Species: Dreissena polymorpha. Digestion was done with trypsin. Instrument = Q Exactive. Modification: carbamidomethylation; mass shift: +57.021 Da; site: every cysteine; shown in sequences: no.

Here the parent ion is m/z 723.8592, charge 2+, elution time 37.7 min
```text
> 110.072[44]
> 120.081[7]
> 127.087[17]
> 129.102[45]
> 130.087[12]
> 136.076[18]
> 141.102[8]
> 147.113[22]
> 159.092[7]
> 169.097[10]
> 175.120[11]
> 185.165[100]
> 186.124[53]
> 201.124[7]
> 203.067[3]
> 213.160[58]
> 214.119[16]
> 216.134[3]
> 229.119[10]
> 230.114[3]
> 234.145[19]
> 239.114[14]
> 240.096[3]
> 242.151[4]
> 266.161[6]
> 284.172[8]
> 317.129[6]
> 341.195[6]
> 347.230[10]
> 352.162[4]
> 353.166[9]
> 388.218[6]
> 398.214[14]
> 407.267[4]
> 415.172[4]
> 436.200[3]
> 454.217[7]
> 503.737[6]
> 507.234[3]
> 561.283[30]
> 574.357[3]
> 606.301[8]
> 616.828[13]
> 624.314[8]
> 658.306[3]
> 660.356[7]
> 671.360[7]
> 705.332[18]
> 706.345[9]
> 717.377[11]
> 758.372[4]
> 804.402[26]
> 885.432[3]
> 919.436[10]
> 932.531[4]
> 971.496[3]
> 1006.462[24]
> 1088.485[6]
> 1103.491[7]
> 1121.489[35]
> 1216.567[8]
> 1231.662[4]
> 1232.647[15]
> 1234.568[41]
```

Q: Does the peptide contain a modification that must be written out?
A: No modifications to list.

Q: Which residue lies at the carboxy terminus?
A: Lysine [K].

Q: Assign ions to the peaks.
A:
mz,ion
185.165,a2
213.160,b2
129.102,y1-H2O
110.072,imm H
1234.568,y12
1121.489,y11
561.283,y5
804.402,y8
1006.462,y10
147.113,y1
136.076,imm Y
398.214,y4
130.087,y1-NH3
717.377,y7
229.119,int. LD
919.436,y9
1216.567,y12-H2O
284.172,y2
660.356,y6
1103.491,y11-H2O
201.124,int. LD-CO
266.161,y2-H2O
341.195,y3
503.737,y10^2
415.172,int. YGGH
203.067,int. DS
658.306,y13-H2O^2

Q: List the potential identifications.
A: IVLDSDSGVYGGHK
Assignment confidence: probable, 90%
Could also be: -

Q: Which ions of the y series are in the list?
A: y1, y2, y3, y4, y5, y6, y7, y8, y9, y10, y11 and y12.

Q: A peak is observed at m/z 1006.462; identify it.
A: m/z 1006.462 corresponds to y10, i.e. the last 10 residues (SDSGVYGGHK), charge 1+.

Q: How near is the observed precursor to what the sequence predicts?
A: The error is -7.7 ppm, given a calculated m/z of 723.8648.

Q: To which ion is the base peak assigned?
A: That peak, m/z 185.165, is a2: the first 2 residues (IV), charge 1+, minus CO.